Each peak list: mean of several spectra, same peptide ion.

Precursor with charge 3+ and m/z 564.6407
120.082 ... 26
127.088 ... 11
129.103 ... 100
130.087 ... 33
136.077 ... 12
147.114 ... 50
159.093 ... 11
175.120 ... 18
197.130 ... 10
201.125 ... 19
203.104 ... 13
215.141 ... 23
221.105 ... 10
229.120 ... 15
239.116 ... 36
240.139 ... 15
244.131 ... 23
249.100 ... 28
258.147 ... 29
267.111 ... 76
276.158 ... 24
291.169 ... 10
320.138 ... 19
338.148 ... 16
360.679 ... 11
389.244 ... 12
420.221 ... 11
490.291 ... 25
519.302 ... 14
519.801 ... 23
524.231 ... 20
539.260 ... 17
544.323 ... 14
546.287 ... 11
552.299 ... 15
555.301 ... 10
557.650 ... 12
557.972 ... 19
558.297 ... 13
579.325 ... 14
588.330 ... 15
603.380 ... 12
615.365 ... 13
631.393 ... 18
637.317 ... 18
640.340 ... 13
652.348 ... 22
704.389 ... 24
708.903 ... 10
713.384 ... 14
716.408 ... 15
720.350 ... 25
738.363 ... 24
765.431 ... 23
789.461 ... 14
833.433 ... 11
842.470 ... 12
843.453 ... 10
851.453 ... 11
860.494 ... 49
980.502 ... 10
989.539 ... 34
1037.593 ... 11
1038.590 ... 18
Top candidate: TEQQKLTFTALQQR - probable
Modifications: none; Monoisotopic mass: 1690.9002 Da; From protein: ATP-dependent RNA helicase HrpA (hrpA, P43329); Protein positions: 2-15; Taxon: Escherichia coli
Peak identities:
* 175.120 = y1
* 544.323 = y4
* 615.365 = y5
* 716.408 = y6
* 203.104 = a2
* 120.082 = immonium F

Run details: Species sampled: Escherichia coli. MS/MS fragmentation: HCD.